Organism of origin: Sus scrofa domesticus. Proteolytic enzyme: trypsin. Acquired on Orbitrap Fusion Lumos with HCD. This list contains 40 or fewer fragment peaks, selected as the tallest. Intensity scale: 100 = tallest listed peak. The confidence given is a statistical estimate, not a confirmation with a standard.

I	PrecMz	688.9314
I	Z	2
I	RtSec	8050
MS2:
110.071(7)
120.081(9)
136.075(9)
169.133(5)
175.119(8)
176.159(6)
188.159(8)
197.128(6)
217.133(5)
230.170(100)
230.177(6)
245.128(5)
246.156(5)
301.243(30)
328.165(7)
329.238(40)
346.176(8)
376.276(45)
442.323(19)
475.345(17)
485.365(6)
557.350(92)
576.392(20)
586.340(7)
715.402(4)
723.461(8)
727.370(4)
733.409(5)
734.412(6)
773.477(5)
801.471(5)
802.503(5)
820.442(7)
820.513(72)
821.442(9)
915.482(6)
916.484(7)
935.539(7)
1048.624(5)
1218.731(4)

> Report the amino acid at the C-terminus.
The residue is lysine (K).

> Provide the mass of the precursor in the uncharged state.
Multiplying (m/z − 1.00728) by 2 gives a neutral mass of 1375.848 Da.

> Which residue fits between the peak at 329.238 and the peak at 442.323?
Here the gap is 113.085, a match for leucine or isoleucine (L/I) with its residue mass of 113.084.

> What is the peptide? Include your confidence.
#1 [TMT6plex]-VLDPFTVK[TMT6plex] | 99%

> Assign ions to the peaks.
120.081 imm F
217.133 int PF-CO
230.170 cleaved tag
245.128 int PF
301.243 a1
328.165 int PFT-H2O
329.238 b1
346.176 int PFT
376.276 y1
442.323 b2
475.345 y2
557.350 b3
576.392 y3
723.461 y4
773.477 a5
801.471 b5
802.503 y5-H2O
820.513 y5
935.539 y6
1048.624 y7

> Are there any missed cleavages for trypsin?
None.

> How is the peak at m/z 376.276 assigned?
The peak at m/z 376.276 is assigned to y1, which represents the last residue (K), charge 1+.

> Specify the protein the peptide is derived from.
Transketolase (TKT, A0A8D2BKD7), residues 643 to 650 (not unique: other genes encoding it, 1).